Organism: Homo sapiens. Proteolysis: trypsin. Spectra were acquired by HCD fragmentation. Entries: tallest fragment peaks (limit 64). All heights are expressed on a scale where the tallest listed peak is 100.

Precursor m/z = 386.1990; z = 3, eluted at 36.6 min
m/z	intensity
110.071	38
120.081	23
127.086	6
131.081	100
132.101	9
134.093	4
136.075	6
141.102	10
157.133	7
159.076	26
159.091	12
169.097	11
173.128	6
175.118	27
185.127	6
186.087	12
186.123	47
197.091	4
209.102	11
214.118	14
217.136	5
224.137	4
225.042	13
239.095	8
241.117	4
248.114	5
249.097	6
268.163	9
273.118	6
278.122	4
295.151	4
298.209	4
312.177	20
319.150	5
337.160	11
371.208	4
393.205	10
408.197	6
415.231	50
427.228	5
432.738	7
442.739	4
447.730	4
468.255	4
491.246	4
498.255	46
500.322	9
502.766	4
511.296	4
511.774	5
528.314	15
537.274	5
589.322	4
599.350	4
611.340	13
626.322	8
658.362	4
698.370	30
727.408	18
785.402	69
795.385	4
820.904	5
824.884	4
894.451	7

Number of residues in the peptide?
A total of 10 residues.

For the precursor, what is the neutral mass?
Neutral mass = 3 × (m/z − 1.00728) = 1155.575 Da.

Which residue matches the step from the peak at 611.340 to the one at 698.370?
Measured gap 87.030 versus residue mass 87.032: a match to serine (S).

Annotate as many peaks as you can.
{"imm H": 110.07, "a_2": 131.08, "b_2": 159.08, "imm W": 159.09, "y_1": 175.12, "internal AN": 186.09, "internal NV-28": 186.12, "internal NV": 214.12, "y_3-17^2": 241.12, "b_3": 273.12, "y_2-17": 295.15, "y_2": 312.18, "y_6^2": 393.21, "y_7^2": 442.74, "y_8-17^2": 491.25, "y_3": 498.26, "y_4": 611.34, "y_5": 698.37, "y_6": 785.40}

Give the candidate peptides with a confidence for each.
#1 SANVSSIWHR, very strong, 99%

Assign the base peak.
The ion at m/z 131.081 is a_2, corresponding to the first 2 residues (SA), charge 1+, minus CO.